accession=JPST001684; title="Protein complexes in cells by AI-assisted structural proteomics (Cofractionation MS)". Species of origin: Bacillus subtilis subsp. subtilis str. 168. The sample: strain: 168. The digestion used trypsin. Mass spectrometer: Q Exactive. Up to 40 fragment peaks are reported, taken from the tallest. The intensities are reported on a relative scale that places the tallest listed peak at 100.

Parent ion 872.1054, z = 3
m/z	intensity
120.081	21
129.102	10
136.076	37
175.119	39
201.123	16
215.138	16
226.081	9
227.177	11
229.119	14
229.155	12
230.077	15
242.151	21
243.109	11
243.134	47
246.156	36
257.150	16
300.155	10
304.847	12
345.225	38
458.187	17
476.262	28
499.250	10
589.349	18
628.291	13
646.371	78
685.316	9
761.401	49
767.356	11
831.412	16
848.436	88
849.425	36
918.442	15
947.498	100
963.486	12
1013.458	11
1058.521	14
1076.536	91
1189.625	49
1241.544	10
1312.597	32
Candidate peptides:
1. IE(me)NQEGVDNIDAILEVSDGLMVAR: 0.65
2. IENQE(me)GVDNIDAILEVSDGLMVAR: 0.20
Localization is not certain.
Precursor neutral mass: 2613.294 Da
Annotated peaks (top candidate):
y_1: 175.119
internal ID-CO: 201.123
internal LE-CO: 215.138
internal IL: 227.177
internal ID: 229.119
a_2: 229.155
internal DN: 230.077
internal NQ: 243.109
internal LE: 243.134
y_2: 246.156
b_2: 257.150
internal IDA: 300.155
y_3: 345.225
internal DNID: 458.187
y_4: 476.262
b_4: 499.250
y_5: 589.349
b_5: 628.291
y_6: 646.371
b_6: 685.316
y_7: 761.401
b_7-NH3: 767.356
y_8-NH3: 831.412
y_8: 848.436
y_9: 947.498
b_9: 1013.458
y_20++: 1058.521
y_10: 1076.536
y_11: 1189.625
b_12: 1312.597